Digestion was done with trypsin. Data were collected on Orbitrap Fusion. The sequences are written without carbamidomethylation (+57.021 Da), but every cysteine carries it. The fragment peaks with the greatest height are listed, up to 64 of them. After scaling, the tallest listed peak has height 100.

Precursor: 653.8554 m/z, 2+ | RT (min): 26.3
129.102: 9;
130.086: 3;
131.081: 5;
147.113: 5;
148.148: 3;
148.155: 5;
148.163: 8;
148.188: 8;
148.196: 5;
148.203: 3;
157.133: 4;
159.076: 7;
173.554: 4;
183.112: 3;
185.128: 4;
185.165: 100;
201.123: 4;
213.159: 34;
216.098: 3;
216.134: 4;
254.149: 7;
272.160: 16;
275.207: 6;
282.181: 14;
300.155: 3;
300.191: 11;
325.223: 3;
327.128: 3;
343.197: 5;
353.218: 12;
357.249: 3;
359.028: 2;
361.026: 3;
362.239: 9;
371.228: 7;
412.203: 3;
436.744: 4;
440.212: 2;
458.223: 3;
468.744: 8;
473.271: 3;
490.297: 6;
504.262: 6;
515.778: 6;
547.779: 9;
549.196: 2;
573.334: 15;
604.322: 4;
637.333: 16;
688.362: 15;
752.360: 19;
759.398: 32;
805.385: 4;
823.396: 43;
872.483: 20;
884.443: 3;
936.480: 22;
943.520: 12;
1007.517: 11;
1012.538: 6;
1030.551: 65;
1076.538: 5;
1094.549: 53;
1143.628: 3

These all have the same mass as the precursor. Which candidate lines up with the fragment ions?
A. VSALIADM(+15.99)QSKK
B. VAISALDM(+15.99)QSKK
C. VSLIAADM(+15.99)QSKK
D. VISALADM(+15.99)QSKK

Selected: D, VISALADM(+15.99)QSKK.

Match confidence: firm
Fragment assignments: y1-H2O (129.102); y1-NH3 (130.086); int(SA-CO) (131.081); y1 (147.113); int(AL-CO) (157.133); int(SA) (159.076); int(IS-H2O) (183.112); int(AL) (185.128); a2 (185.165); int(IS) (201.123); b2 (213.159); int(QS) (216.098); int(SK) (216.134); int(ISA-H2O) (254.149); int(ISA) (272.160); y2 (275.207); b3-H2O (282.181); int(LAD) (300.155); b3 (300.191); int(SALA) (343.197); b4-H2O (353.218); y3 (362.239); b4 (371.228); y7++ (412.203); y8-CH4SO++ (436.744); y8++ (468.744); y4-NH3 (473.271); y4 (490.297); y9++ (504.262); y10-CH4SO++ (515.778); y10++ (547.779); y5-CH4SO (573.334); y11++ (604.322); y5 (637.333); y6-CH4SO (688.362); y6 (752.360); y7-CH4SO (759.398); y7-H2O (805.385); y7 (823.396); y8-CH4SO (872.483); y8 (936.480); y9-CH4SO (943.520); y9 (1007.517); y10-CH4SO (1030.551); y10-H2O (1076.538); y10 (1094.549); y11-CH4SO (1143.628)